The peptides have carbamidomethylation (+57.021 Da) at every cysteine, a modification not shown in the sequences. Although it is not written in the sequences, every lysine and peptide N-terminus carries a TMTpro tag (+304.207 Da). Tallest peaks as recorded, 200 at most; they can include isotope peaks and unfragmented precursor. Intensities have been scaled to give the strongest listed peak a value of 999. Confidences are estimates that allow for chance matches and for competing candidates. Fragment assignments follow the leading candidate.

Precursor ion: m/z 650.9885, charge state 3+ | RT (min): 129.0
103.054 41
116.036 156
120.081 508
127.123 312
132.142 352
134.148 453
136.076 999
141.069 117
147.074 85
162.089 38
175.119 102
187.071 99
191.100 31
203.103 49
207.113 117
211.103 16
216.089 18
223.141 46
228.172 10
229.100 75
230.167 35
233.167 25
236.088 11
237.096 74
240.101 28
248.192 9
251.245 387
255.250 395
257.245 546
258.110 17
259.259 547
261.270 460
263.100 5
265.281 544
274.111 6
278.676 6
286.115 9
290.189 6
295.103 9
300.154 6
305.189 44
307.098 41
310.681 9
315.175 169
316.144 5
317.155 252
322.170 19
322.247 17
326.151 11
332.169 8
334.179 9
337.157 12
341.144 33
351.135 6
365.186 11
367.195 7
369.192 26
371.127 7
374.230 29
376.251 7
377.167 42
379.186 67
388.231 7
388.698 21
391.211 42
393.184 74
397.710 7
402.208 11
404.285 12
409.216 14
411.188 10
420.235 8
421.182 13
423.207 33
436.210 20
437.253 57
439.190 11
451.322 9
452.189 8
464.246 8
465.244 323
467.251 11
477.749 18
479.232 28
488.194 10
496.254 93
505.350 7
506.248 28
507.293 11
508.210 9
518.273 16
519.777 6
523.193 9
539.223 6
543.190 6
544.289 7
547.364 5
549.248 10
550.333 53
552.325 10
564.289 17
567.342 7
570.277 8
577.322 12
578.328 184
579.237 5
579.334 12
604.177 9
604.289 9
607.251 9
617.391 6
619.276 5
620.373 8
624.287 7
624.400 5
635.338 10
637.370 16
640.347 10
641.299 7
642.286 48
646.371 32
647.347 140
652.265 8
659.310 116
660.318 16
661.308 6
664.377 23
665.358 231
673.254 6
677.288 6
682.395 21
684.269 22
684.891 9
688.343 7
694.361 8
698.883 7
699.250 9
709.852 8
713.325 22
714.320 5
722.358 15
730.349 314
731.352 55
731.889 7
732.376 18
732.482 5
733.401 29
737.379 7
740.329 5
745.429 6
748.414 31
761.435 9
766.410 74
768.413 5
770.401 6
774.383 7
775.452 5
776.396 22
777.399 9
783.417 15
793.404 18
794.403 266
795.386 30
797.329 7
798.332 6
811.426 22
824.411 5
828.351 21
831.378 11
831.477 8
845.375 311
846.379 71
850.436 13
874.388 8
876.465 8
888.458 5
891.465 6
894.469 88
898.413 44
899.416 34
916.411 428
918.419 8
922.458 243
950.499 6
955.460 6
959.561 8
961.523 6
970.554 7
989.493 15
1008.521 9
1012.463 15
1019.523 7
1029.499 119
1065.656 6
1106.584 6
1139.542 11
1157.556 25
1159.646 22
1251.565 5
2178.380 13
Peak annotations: y1 = 175.12 | y3 = 409.22 | y4 = 496.25 | y5 = 659.31 | y6 = 730.35 | y7 = 845.38 | y8 = 916.41 | y9 = 1029.50 | y10 = 1157.56 | b1 = 465.24 | b2 = 578.33 | b3 = 665.36 | b4 = 794.40 | b5 = 922.46 | b7 = 1106.58 | y3-H2O = 391.21 | y5-H2O = 641.30 | y5-NH3 = 642.29 | y6-NH3 = 713.33 | y7-NH3 = 828.35 | y8-H2O = 898.41 | y9-NH3 = 1012.46 | y9-H2O++ = 506.25 | y10-H2O = 1139.54 | y10-H2O++ = 570.28 | b3-H2O = 647.35 | b4-H2O = 776.40 | a1 = 437.25 | a2 = 550.33 | a3 = 637.37 | a4 = 766.41 | a5 = 894.47 | internal AD = 187.07 | internal EQ = 258.11 | internal IAD = 300.15 | F immonium = 120.08 | Y immonium = 136.08 | tag reporter = 127.12 | tag reporter = 132.14 | tag reporter = 134.15 | b2 13C = 579.33 | y5 13C = 660.32 | y6 13C = 731.35 | b4-H2O 13C = 777.40 | y7 13C = 846.38 | y8-H2O 13C = 899.42
Top candidate: CLSEQIADAYSSFR - confident, 99%
Modifications: only the fixed ones
Elemental formula: C78[13C]7H132N20[15N]2O28S
Calculated monoisotopic mass: 1949.9478 Da
Share of listed intensity explained: 52%
Bonds covered: 12 of 13
Measured neutral mass: 1949.944 Da
Residues the ladder does not order: S12-F13

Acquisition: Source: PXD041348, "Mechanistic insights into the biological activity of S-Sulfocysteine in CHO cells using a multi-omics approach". In terms of species, the sample is from Cricetulus griseus. Conditions of this sample: run type: fraction series; strain: CHO-K1 GS; material: cells; extract: tryptic peptides, high pH reversed-phase fraction; fraction: fraction 3. Protease for the digest: trypsin. The experiment used timsTOF Pro as its mass spectrometer.